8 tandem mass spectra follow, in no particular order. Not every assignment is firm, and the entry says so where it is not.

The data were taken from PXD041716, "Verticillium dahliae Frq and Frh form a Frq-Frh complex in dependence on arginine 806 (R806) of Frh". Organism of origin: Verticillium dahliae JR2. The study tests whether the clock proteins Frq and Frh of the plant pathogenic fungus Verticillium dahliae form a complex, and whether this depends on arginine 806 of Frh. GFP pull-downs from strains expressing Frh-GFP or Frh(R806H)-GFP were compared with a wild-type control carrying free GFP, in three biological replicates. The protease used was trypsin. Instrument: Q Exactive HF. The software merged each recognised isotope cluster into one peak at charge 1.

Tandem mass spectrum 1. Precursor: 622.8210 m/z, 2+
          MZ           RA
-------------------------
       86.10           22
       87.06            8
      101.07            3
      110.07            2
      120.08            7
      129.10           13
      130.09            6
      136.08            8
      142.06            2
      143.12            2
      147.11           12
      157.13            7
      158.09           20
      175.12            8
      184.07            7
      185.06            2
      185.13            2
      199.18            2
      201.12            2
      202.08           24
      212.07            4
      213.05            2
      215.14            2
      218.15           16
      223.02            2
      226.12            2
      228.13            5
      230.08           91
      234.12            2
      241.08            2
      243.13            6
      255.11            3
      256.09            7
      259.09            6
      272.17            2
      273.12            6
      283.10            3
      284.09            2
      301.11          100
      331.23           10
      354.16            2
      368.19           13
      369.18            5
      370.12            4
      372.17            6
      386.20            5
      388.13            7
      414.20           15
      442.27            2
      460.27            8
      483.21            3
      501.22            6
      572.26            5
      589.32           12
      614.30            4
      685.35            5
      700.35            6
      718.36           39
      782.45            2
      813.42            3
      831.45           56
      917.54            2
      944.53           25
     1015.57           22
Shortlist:
* [Carbamidomethyl]-GDALIEEELAK - medium
* GD[Carbamidomethyl]ALIEEELAK - very low
The doubt is over which residue is modified.
Peak identities (top candidate): 147.11 (y1 +K); 218.15 (y2 +A); 331.23 (y3 +L); 460.27 (y4 +E); 589.32 (y5 +E); 718.36 (y6 +E); 831.45 (y7 +I); 944.53 (y8 +L); 1015.57 (y9 +A); 230.08 (b2 +[Carbamidomethyl]-GD); 301.11 (b3 +A); 414.20 (b4 +L); 129.10 (y1-H2O); 130.09 (y1-NH3); 201.12 (y2-NH3); 700.35 (y6-H2O); 212.07 (b2-H2O); 283.10 (b3-H2O); 87.06 (a1); 202.08 (a2); 273.12 (a3); 386.20 (a4); 614.30 (prec-NH3 2+); 157.13 (internal AL-CO); 185.13 (internal AL); 215.14 (internal IE-CO); 241.08 (internal EE-H2O); 243.13 (internal IE); 259.09 (internal EE); 354.16 (internal IEE-H2O); 370.12 (internal EEE-H2O); 372.17 (internal IEE); 388.13 (internal EEE); 501.22 (internal IEEE); 86.10 (Imm-L/I)

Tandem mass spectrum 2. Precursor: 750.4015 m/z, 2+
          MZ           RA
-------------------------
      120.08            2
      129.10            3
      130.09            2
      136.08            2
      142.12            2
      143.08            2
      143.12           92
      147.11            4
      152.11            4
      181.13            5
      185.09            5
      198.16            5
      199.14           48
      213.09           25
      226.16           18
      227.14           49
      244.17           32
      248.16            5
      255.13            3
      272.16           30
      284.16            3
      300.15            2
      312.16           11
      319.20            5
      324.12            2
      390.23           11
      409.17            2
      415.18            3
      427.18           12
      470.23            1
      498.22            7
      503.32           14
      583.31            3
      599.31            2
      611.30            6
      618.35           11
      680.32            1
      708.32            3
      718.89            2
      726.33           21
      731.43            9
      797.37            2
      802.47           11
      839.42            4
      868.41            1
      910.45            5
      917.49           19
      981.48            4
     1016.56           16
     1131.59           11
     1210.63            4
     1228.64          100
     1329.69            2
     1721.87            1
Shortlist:
* [Carbamidomethyl]-LTPDVDALDIAATK - fairly high
Calculated monoisotopic mass: 1498.7879 Da; From protein: Large ribosomal subunit protein uL23 N-terminal domain-containing protein (BJF96_g4619, A0A2J8ECE3)
Peak identities: 147.11 (y1 +K); 248.16 (y2 +T); 319.20 (y3 +A); 390.23 (y4 +A); 503.32 (y5 +I); 618.35 (y6 +D); 731.43 (y7 +L); 802.47 (y8 +A); 917.49 (y9 +D); 1016.56 (y10 +V); 1131.59 (y11 +D); 1228.64 (y12 +P); 1329.69 (y13 +T); 272.16 (b2 +[Carbamidomethyl]-LT); 583.31 (b5 +PDV); 129.10 (y1-H2O); 130.09 (y1-NH3); 1210.63 (y12-H2O); 680.32 (b6-H2O); 143.12 (a1); 244.17 (a2); 143.08 (internal AA); 185.09 (internal PD-CO); 213.09 (internal PD); 300.15 (internal DAL); 312.16 (internal PDV); 415.18 (internal DALD); 427.18 (internal PDVD); 498.22 (internal PDVDA); 611.30 (internal PDVDAL)

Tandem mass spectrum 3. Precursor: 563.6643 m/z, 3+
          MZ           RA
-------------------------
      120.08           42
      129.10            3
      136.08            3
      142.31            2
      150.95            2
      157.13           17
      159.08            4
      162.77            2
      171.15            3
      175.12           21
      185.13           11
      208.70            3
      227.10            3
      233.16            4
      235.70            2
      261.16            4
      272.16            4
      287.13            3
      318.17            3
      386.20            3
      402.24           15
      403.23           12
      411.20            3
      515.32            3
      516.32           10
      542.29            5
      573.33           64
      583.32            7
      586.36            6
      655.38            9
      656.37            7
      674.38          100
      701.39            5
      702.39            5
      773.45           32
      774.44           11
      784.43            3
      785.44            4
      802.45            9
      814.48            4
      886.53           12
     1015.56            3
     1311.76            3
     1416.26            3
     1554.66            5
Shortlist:
* IAAQTGIFLVTGLVER at M+1 - high
Calculated monoisotopic mass: 1686.9669 Da; From protein: CN hydrolase domain-containing protein (BJF96_g3938, A0AA44WK02)
Peak identities: 175.12 (y1 +R); 403.23 (y3 +VE); 516.32 (y4 +L); 573.33 (y5 +G); 674.38 (y6 +T); 773.45 (y7 +V); 886.53 (y8 +L); 185.13 (b2 +IA); 542.29 (b6); 655.38 (b7 +I); 802.45 (b8 +F); 287.13 (y2-NH3); 386.20 (y3-NH3); 656.37 (y6-H2O); 784.43 (b8-H2O); 157.13 (a2); 159.08 (internal TG); 233.16 (internal IF-CO); 261.16 (internal IF); 272.16 (internal TGI); 120.08 (Imm-F); 785.44 (b8-H2O 13C)

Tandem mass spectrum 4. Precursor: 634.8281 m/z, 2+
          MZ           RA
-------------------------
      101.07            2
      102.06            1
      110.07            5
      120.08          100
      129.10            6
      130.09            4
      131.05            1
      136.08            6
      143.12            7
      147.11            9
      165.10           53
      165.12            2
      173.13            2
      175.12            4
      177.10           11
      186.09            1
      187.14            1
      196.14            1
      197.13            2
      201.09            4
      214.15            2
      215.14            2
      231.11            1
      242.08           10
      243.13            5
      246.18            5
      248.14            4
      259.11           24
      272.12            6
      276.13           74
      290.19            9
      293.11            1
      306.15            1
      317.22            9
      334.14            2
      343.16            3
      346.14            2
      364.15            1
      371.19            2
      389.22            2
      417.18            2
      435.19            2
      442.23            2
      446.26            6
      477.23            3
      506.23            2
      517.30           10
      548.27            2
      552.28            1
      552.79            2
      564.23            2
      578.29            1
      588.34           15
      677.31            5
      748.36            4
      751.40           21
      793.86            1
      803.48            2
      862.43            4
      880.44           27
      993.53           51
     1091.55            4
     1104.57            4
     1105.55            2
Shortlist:
* FQIEYAAEAVK - high
Calculated monoisotopic mass: 1267.6449 Da; Peptide ends: one end was not made by the enzyme
Peak identities: 147.11 (y1 +K); 246.18 (y2 +V); 317.22 (y3 +A); 446.26 (y4 +E); 517.30 (y5 +A); 588.34 (y6 +A); 751.40 (y7 +Y); 880.44 (y8 +E); 993.53 (y9 +I); 276.13 (b2 +FQ); 389.22 (b3 +I); 129.10 (y1-H2O); 130.09 (y1-NH3); 862.43 (y8-H2O); 1104.57 (y10-NH3); 259.11 (b2-NH3); 248.14 (a2); 201.09 (internal AE); 215.14 (internal IE-CO); 243.13 (internal IE); 272.12 (internal AAE); 293.11 (internal EY); 306.15 (internal YAA); 343.16 (internal AAEA); 346.14 (internal EYA-H2O); 364.15 (internal EYA); 371.19 (internal QIE); 435.19 (internal EYAA); 101.07 (Imm-Q); 102.06 (Imm-E); 120.08 (Imm-F); 136.08 (Imm-Y)

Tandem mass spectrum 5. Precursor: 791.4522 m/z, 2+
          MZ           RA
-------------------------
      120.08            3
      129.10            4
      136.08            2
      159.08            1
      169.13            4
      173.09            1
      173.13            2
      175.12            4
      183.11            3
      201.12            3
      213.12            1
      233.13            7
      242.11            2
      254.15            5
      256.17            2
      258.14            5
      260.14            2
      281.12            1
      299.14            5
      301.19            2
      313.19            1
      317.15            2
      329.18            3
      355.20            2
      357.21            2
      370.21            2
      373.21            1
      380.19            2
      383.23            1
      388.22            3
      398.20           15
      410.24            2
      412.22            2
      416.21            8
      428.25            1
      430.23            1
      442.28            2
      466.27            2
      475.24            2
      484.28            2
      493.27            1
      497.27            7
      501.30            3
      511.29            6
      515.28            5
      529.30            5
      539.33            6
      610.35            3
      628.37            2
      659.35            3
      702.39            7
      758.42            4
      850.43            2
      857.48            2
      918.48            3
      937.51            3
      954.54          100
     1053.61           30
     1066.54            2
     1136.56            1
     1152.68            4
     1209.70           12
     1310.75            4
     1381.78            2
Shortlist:
* ISATGVVPVVNQIER - high
Calculated monoisotopic mass: 1580.8886 Da; Peptide ends: one end was not made by the enzyme
Peak identities: 175.12 (y1 +R); 659.35 (y5); 758.42 (y6 +V); 857.48 (y7 +V); 954.54 (y8 +P); 1053.61 (y9 +V); 1152.68 (y10 +V); 1209.70 (y11 +G); 1310.75 (y12 +T); 1381.78 (y13 +A); 201.12 (b2 +IS); 373.21 (b4 +AT); 430.23 (b5 +G); 529.30 (b6 +V); 628.37 (b7 +V); 937.51 (y8-NH3); 183.11 (b2-H2O); 254.15 (b3-H2O); 355.20 (b4-H2O); 412.22 (b5-H2O); 511.29 (b6-H2O); 610.35 (b7-H2O); 173.13 (a2); 501.30 (a6); 159.08 (internal SA); 173.09 (internal AT); 256.17 (internal GVV); 258.14 (internal TGV); 313.19 (internal VVN); 317.15 (internal SATG); 329.18 (internal ATGV); 357.21 (internal TGVV); 410.24 (internal PVVN)

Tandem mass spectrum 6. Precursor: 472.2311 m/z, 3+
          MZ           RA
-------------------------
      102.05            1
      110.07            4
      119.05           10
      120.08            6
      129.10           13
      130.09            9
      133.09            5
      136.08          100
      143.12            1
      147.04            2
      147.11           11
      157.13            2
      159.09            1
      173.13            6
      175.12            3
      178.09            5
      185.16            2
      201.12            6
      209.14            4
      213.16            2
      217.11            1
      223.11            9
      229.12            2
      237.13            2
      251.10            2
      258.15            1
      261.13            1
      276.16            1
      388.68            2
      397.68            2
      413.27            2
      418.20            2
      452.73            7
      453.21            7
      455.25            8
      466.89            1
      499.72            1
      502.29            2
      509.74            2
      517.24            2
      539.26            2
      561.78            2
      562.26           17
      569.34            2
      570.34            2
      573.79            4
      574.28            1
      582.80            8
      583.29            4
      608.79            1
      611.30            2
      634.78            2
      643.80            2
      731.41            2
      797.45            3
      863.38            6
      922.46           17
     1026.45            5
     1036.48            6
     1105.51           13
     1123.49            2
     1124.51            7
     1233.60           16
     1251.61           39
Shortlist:
* YSLEPVVAELEK with a calcium ion in place of two protons (+37.947 Da) (unlocalised) - fairly high
Peak identities: 147.11 (y1 +K); 276.16 (y2 +E); 922.46 (y8); 582.80 (y10 2+ +LE); 1251.61 (y11 +S); 251.10 (b2 +YS); 1026.45 (b9); 129.10 (y1-H2O); 130.09 (y1-NH3); 258.15 (y2-H2O); 452.73 (y8-H2O 2+); 517.24 (y9-H2O 2+); 573.79 (y10-H2O 2+); 574.28 (y10-NH3 2+); 1233.60 (y11-H2O); 223.11 (a2); 173.13 (internal SL-CO); 201.12 (internal SL); 102.05 (Imm-E); 136.08 (Imm-Y)

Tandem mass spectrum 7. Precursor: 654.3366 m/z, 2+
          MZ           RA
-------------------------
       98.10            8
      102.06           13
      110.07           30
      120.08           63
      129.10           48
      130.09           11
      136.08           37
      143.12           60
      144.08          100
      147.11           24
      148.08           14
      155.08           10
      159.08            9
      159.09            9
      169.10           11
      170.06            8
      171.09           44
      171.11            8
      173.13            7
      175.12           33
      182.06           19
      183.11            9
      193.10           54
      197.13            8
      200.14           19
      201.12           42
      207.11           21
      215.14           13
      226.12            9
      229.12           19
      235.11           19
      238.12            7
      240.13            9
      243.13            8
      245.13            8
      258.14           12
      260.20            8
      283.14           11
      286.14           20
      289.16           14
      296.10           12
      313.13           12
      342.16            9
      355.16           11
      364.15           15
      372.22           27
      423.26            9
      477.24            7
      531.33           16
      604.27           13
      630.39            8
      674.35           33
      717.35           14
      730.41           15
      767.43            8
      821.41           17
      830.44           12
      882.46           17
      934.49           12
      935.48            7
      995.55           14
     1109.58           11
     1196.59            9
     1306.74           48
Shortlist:
* SFEILLAEDNR at M+1 - fairly high
Calculated monoisotopic mass: 1305.6565 Da; From protein: histidine kinase (BJF96_g2013, A0A2J8CLF4)
Peak identities: 175.12 (y1 +R); 289.16 (y2 +N); 604.27 (y5 +AED); 717.35 (y6 +L); 830.44 (y7 +L); 235.11 (b2 +SF); 364.15 (b3 +E); 477.24 (b4 +I); 207.11 (a2); 102.06 (Imm-E); 120.08 (Imm-F)

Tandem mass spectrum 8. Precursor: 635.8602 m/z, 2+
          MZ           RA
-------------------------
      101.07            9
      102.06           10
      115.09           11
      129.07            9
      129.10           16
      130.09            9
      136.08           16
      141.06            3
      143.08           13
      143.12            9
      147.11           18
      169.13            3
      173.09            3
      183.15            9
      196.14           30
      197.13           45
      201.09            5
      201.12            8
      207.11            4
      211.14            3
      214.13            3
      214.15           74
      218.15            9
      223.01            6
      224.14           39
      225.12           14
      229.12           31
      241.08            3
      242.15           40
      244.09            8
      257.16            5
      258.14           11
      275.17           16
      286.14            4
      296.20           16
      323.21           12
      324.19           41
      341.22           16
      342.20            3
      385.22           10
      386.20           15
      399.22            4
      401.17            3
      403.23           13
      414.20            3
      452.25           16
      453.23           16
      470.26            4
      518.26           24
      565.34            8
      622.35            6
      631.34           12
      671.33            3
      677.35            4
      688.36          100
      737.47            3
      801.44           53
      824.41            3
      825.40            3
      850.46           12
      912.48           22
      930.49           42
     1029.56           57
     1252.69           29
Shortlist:
* QLVELGLDQQK - fairly high
Calculated monoisotopic mass: 1269.6929 Da; From protein: 2-methylcitrate dehydratase (BJF96_g2547, A0A444RX95)
Peak identities: 147.11 (y1 +K); 275.17 (y2 +Q); 403.23 (y3 +Q); 518.26 (y4 +D); 631.34 (y5 +L); 688.36 (y6 +G); 801.44 (y7 +L); 930.49 (y8 +E); 1029.56 (y9 +V); 242.15 (b2 +QL); 341.22 (b3 +V); 470.26 (b4 +E); 129.10 (y1-H2O); 130.09 (y1-NH3); 257.16 (y2-H2O); 258.14 (y2-NH3); 385.22 (y3-H2O); 386.20 (y3-NH3); 671.33 (y6-NH3); 912.48 (y8-H2O); 224.14 (b2-H2O); 225.12 (b2-NH3); 323.21 (b3-H2O); 324.19 (b3-NH3); 452.25 (b4-H2O); 453.23 (b4-NH3); 565.34 (b5-H2O); 850.46 (b8-H2O); 101.07 (a1); 214.15 (a2); 201.12 (internal VE-CO); 229.12 (internal VE); 244.09 (internal DQ); 286.14 (internal GLD); 342.20 (internal LVE); 399.22 (internal VELG); 414.20 (internal GLDQ); 102.06 (Imm-E)